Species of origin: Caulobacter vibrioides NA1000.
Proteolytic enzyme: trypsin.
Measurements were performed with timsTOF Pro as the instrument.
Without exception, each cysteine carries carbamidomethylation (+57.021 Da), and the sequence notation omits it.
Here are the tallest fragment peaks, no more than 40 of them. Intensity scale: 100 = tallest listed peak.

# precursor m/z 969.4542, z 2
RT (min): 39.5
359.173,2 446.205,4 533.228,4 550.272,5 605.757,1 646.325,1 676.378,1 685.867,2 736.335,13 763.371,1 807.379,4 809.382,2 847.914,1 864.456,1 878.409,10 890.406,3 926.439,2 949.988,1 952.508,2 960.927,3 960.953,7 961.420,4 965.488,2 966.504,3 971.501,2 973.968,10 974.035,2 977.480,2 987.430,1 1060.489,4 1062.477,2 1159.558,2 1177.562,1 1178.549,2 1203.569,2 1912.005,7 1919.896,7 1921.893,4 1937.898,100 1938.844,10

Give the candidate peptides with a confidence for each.
SPFNSLDEAVAAGEGGFNR
Conf.: 99%

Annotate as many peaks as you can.
m/z 359.173: PFN internal
m/z 446.205: b4
m/z 533.228: b5
m/z 550.272: y5
m/z 646.325: b6
m/z 736.335: y7
m/z 807.379: y8
m/z 878.409: y9
m/z 890.406: b8
m/z 960.953: precursor-17^2
m/z 961.420: b9
m/z 977.480: y10
m/z 1060.489: b10
m/z 1159.558: y12-18
m/z 1177.562: y12
m/z 1937.898: precursor

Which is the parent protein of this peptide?
DUF2336 domain-containing protein (CCNA_00997, A0A0H3C584), residues 258 to 276.

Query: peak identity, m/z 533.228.
The peak at m/z 533.228 belongs to b5, i.e. the first 5 residues (SPFNS), charge 1+.

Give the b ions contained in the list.
b4, b5, b6, b8, b9 and b10.

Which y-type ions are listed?
y5, y7, y8, y9, y10 and y12.